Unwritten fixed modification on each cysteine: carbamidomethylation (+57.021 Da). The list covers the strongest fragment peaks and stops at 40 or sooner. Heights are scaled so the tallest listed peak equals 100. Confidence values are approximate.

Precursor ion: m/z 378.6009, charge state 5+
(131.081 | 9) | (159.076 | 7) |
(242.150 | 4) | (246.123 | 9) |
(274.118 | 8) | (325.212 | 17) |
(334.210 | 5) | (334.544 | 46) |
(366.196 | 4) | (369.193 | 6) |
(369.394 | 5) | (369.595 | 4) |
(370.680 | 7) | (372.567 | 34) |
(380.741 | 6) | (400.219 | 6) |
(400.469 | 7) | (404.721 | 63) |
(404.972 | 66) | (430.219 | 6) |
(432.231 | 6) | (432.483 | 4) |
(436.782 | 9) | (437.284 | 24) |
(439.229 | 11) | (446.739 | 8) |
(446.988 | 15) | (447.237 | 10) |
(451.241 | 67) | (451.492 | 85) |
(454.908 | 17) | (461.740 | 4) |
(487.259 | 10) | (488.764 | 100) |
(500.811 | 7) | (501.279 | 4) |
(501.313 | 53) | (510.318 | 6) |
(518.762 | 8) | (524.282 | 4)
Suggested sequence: not identified
Measured neutral mass: 1887.968 Da

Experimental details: The sample was sourced from Chlamydomonas reinhardtii. Conditions of this sample: run type: fraction series; strain: UTEX 90; material: whole-cell native extract; treatment: DSSO crosslinking (0.5 mM, 1 hour); extract: size exclusion chromatography fraction of native extract; fraction: SEC fraction 19. Proteolysis: chymotrypsin. Acquisition details: instrument Orbitrap Fusion Lumos, fragmentation CID.